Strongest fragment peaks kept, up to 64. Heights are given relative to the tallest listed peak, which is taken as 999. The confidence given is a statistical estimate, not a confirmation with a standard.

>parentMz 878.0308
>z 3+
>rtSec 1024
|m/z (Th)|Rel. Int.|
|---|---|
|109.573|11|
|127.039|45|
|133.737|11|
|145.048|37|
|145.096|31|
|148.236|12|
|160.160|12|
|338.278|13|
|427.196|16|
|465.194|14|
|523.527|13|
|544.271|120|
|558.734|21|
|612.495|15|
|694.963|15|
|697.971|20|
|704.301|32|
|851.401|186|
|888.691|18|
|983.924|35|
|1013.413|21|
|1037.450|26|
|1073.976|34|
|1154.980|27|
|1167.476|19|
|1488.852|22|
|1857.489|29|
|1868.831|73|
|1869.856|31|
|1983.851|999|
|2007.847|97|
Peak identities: no assignments
Assignment: unidentified
Neutral mass: 2631.071 Da

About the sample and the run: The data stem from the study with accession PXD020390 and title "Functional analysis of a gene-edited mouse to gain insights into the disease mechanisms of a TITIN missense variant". Sample species: Mus musculus. Recorded for this sample: material: heart. Protease for the digest: trypsin. Measurements were performed with Q Exactive as the instrument.